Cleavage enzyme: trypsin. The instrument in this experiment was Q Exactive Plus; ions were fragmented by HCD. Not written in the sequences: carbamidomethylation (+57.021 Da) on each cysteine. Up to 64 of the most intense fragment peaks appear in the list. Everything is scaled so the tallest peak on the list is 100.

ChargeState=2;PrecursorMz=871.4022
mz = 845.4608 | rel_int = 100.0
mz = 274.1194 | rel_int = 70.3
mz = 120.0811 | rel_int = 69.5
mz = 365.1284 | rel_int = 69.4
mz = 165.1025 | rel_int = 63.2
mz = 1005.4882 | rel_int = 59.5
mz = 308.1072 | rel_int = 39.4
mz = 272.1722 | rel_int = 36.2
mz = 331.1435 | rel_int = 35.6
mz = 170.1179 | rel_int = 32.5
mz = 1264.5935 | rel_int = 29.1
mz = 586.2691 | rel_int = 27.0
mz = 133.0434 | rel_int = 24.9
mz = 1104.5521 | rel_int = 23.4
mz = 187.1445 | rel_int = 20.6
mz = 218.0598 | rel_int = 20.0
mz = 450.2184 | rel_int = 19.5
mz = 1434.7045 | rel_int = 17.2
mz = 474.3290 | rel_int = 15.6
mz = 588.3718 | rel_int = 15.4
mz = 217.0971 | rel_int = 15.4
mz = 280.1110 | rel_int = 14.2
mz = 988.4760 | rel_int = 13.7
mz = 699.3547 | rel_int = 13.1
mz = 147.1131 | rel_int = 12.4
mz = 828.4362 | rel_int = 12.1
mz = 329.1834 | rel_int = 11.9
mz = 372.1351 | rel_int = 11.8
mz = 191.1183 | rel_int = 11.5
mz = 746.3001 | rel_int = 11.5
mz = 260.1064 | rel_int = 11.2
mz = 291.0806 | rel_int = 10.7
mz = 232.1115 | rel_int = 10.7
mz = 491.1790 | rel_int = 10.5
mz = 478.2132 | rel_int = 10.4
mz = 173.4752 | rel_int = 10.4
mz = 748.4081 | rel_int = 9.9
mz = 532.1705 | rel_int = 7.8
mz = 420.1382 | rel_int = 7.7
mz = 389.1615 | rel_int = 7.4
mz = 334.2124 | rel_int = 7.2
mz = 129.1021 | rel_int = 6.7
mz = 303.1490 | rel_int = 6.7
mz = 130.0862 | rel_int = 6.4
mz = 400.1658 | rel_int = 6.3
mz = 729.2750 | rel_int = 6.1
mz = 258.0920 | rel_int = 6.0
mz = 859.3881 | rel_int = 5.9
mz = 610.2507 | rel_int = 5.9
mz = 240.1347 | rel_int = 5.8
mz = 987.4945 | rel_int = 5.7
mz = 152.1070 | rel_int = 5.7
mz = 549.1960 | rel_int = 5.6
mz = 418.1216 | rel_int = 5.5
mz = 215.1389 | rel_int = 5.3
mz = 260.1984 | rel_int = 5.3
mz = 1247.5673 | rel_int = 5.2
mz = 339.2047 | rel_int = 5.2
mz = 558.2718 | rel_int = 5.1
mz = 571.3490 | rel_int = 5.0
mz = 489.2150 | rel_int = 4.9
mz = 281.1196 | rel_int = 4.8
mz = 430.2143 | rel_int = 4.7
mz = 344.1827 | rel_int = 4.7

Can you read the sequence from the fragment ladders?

For precursor m/z 871.4022 and charge 2+: neutral mass 1740.790 Da.

With water plus a proton (19.018) as the starting point, the y ladder from the C-terminus reads:
y1 147.1131: +128.0953 = K
y2 260.1984: +113.0853 = L/I
y? 474.3290: +214.1306 = possibly L/I + T
y? 588.3718: +114.0428 = N
y? 748.4081: +160.0363 = C(+57.02)
y? 845.4608: +97.0527 = P
y? 1005.4882: +160.0274 = C(+57.02)
y? 1104.5521: +99.0639 = V
y? 1264.5935: +160.0414 = C(+57.02)
y? 1434.7045: +170.1110 = possibly A + V, or G + L/I
How far from the last y ion to MH+? 307.09 = possibly C(+57.02) + F

b fragments, read from the N-terminus, starting with one proton (1.007):
b2 308.1072: +307.0999 = possibly C(+57.02) + F
b3 365.1284: +57.0212 = G
b4 478.2132: +113.0848 = L/I

Combined: (307.0999 Da)GLCVCPCN(214.1306 Da)LK. These steps give only the mass of each gap. Leu and Ile weigh the same, so both are written L.

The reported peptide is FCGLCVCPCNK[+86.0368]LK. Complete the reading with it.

307.0999 Da is FC[+57.0215], whose residues add up to 307.099.
214.1306 Da is K[+86.0368], whose residues add up to 214.132.
Peptide mass: 1740.782 Da (calculated).

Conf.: 90%
Assignments:
- y1, 147.1131
- y2, 260.1984
- y3, 474.3290
- y4, 588.3718
- y5, 748.4081
- y6, 845.4608
- y7, 1005.4882
- y8, 1104.5521
- y9, 1264.5935
- y11, 1434.7045
- b2, 308.1072
- b3, 365.1284
- b4, 478.2132
- y1-H2O, 129.1021
- y1-NH3, 130.0862
- y4-NH3, 571.3490
- y6-NH3, 828.4362
- y7-NH3, 988.4760
- y9-NH3, 1247.5673
- a2, 280.1110
- a4, 450.2184
- internal-CG, 218.0598
- internal-CV-CO, 232.1115
- internal-CP, 258.0920
- internal-CV, 260.1064
- internal-NK[+86.0368], 329.1834
- internal-CGL, 331.1435
- internal-PCN, 372.1351
- internal-CPC, 418.1216
- internal-CVC, 420.1382
- internal-GLCV, 430.2143
- internal-CNK[+86.0368], 489.2150
- internal-CGLC, 491.1790
- internal-PCNK[+86.0368], 586.2691
- internal-PCNK[+86.0368]L, 699.3547
- Imm-F, 120.0811
- Imm-C(cam), 133.0434